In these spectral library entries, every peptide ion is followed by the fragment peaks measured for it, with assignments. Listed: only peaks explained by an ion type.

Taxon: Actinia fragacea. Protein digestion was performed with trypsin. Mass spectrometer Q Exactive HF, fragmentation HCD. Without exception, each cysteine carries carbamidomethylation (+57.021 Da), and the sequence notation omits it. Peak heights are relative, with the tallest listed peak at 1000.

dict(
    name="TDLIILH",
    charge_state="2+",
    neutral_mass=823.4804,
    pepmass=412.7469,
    mass_to_charge=[110.071, 156.076, 189.086, 217.081, 251.149, 269.159, 312.154, 330.164, 340.258, 342.201, 364.232, 382.242, 455.285, 495.327, 608.412, 723.431],
    height=[267, 1000, 278, 344, 75, 426, 42, 57, 161, 118, 28, 189, 47, 148, 88, 29],
    ann=["imm. H", "y1", "a2", "b2", "y2-H2O", "y2", "b3-H2O", "b3", "int(LII)", "int(DLI)", "y3-H2O", "y3", "int(DLII)", "y4", "y5", "y6"]
)
Confidence: 99%

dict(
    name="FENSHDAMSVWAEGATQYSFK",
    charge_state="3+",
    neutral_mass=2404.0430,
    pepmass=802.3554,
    mass_to_charge=[101.072, 102.056, 104.053, 120.081, 129.103, 136.076, 147.113, 159.092, 173.093, 230.115, 294.182, 381.213, 398.168, 544.278, 672.332, 730.279, 773.384, 844.416, 901.440, 932.354, 1001.377, 1012.474, 1019.387, 1030.484, 1100.444, 1101.518, 1118.459, 1287.603],
    height=[87, 88, 186, 218, 146, 146, 117, 1000, 65, 66, 105, 183, 115, 164, 94, 73, 180, 94, 467, 159, 231, 106, 186, 331, 310, 226, 308, 95],
    ann=["imm. Q", "imm. E", "imm. M", "imm. F", "y1-H2O", "imm. Y", "y1", "imm. W", "int(AT)", "int(TQ)", "y2", "y3", "int(YSF)", "y4", "y5", "b6", "y6", "y7", "y8", "b8", "b9-H2O", "y9-H2O", "b9", "y9", "b10-H2O", "y10", "b10", "y11"]
)
Confidence: 99%

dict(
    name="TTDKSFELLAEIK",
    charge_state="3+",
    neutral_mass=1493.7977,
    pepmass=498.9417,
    mass_to_charge=[102.056, 120.081, 129.103, 130.087, 147.113, 175.108, 185.093, 203.103, 260.197, 314.171, 371.229, 460.277, 573.360, 686.444, 809.365, 1049.588],
    height=[209, 1000, 793, 339, 383, 165, 453, 99, 367, 163, 93, 358, 300, 107, 128, 120],
    ann=["imm. E", "imm. F", "y1-H2O", "y1-NH3", "y1", "a2", "b2-H2O", "b2", "y2", "int(LAE)", "y3-H2O", "y4", "y5", "y6", "b7", "y9"]
)
Confidence: 99%

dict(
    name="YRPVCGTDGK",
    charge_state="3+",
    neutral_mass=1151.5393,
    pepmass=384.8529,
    mass_to_charge=[112.086, 129.102, 130.086, 131.081, 133.042, 136.075, 141.065, 147.112, 159.076, 169.133, 186.123, 187.107, 197.127, 204.133, 218.058, 254.160, 301.149, 303.143, 319.106, 319.159, 320.170, 338.663, 402.195, 417.220, 420.206, 434.132, 459.216, 477.227, 486.240, 488.295, 495.242, 516.289, 619.246, 620.230, 637.257, 733.340],
    height=[38, 550, 155, 92, 837, 599, 68, 213, 64, 357, 160, 64, 74, 1000, 75, 58, 68, 806, 49, 436, 625, 39, 52, 115, 170, 84, 240, 742, 43, 600, 91, 947, 106, 101, 307, 55],
    ann=["imm. R-NH3", "y1-H2O", "y1-NH3", "int(GT-CO)", "imm. C(cam)", "imm. Y", "int(GT-H2O)", "y1", "int(GT)", "int(PV-CO)", "y2-H2O", "y2-NH3", "int(PV)", "y2", "int(CG)", "int(RP)", "y3-H2O", "b2-NH3", "int(CGT)", "y3", "b2", "b5++", "y4-H2O", "b3", "y4", "int(CGTD)", "y5-H2O", "y5", "y9-H2O++", "a4", "y9++", "b4", "y6-H2O", "y6-NH3", "y6", "b6"]
)
Confidence: 99%